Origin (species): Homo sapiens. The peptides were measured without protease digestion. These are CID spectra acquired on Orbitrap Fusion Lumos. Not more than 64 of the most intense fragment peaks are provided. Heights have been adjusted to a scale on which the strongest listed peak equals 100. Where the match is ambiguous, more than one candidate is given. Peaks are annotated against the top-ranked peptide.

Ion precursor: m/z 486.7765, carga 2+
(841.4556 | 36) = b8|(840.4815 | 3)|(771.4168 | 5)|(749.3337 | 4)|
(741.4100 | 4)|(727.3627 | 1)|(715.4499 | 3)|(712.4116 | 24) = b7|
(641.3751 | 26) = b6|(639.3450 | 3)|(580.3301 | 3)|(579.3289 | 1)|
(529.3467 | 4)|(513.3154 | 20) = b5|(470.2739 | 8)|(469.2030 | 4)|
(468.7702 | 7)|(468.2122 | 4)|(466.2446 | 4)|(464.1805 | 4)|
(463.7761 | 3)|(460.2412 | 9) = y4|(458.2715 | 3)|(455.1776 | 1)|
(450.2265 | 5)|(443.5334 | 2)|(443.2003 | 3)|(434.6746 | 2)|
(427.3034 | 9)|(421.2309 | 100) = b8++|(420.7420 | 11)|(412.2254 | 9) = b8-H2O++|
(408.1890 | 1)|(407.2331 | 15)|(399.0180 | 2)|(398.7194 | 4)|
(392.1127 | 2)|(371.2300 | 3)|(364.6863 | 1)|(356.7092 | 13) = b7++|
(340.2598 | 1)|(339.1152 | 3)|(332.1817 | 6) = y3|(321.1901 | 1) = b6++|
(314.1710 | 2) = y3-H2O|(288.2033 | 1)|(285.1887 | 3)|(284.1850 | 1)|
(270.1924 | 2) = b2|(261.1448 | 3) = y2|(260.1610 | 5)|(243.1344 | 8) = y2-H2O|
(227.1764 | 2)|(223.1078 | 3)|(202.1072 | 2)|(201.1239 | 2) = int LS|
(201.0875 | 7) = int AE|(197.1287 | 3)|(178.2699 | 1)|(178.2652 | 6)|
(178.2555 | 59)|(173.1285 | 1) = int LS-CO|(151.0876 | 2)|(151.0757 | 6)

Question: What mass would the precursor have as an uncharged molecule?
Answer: Result 971.538 Da; calc: (m/z − 1.00728) × 2.

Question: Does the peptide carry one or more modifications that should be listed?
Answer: No, there is none to report.

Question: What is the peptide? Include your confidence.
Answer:
* RLSGVQAEL: fairly high, 95%

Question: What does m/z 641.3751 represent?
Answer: That's b6 at m/z 641.3751, in other words the first 6 residues (RLSGVQ), charge 1+.

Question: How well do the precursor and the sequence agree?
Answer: We calculate m/z 486.7773, so the error is -1.6 ppm.

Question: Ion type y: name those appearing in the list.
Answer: y2, y3 and y4.